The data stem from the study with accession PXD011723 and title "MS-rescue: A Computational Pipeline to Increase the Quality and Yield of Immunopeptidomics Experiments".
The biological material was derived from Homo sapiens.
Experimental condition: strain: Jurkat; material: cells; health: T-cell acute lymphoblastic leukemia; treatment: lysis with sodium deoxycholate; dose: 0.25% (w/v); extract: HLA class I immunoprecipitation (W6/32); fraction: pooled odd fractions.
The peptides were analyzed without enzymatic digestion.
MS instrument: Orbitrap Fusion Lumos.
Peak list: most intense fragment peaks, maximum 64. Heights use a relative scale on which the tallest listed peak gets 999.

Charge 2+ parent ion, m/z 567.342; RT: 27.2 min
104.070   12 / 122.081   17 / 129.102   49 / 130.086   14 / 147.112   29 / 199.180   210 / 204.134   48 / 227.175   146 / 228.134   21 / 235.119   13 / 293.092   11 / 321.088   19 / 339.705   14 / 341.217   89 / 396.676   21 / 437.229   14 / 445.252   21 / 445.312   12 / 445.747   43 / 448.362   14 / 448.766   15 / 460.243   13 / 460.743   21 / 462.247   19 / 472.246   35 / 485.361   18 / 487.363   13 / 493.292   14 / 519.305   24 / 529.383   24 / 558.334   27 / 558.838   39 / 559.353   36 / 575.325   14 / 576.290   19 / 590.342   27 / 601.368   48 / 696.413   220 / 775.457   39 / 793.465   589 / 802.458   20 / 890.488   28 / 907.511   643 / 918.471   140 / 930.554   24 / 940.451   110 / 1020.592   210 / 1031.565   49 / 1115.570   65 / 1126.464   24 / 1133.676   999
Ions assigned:
precursor: 1133.676
y8: 907.511
y7: 793.465
y6: 696.413
a2: 199.180
y9: 1020.592
b2: 227.175
b3: 341.217
y1-18: 129.102
y2: 204.134
y8-17^2+: 445.747
y5: 559.353
y1: 147.112
y8-17: 890.488
precursor-18^2+: 558.334
internal PHNLK: 590.342
b8: 930.554
internal IN: 228.134
b7: 802.458
internal INPH: 462.247
b5: 575.325
y1-17: 130.086
internal PH: 235.119
y4: 445.312
Proposed sequence: IINPHNLKGK
Chance of being right: 0.99
Modified residues: none
Molecular formula: C51H88N16O13
Theoretical neutral mass: 1132.6717 Da
Explained intensity: 81%
Species: Homo sapiens
Observed mass: 1132.669 Da
Residues whose order the peaks leave open: none